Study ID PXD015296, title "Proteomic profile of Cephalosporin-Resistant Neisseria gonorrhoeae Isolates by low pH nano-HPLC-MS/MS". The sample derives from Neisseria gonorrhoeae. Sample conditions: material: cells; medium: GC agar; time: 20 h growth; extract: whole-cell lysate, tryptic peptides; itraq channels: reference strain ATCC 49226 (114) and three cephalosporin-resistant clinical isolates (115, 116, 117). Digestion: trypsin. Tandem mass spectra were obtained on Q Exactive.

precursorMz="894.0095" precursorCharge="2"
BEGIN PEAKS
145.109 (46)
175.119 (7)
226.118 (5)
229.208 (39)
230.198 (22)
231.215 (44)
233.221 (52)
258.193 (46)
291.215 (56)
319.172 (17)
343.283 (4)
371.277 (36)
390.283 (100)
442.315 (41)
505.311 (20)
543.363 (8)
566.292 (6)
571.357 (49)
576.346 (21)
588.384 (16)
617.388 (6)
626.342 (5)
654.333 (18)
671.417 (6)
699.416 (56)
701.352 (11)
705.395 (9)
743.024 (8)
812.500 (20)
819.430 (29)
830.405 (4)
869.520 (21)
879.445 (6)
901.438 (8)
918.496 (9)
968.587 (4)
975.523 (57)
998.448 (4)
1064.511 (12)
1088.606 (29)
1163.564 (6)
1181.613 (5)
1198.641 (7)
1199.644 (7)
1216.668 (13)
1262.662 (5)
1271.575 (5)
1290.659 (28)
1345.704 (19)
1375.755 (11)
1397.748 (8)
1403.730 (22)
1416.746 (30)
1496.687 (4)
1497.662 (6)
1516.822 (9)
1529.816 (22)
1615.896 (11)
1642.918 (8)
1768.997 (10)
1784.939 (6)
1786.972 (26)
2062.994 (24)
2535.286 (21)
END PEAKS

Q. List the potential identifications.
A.
  [iTRAQ4plex]-IIAEQLGVNEADVK[iTRAQ4plex], 99%

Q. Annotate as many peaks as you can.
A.
390.283: y2
975.523: y8
699.416: b5
291.215: y1
571.357: b4
258.193: b1
145.109: cleaved tag
442.315: b3
371.277: b2
1416.746: y12
1088.606: y9
819.430: y6
1529.816: y13
230.198: a1
869.520: b7
576.346: y4
505.311: y3
812.500: b6
1345.704: y11
1216.668: y10
918.496: y7
705.395: y5
1397.748: b12
543.363: a4
1199.644: y10-NH3
671.417: a5
968.587: b8
343.283: a2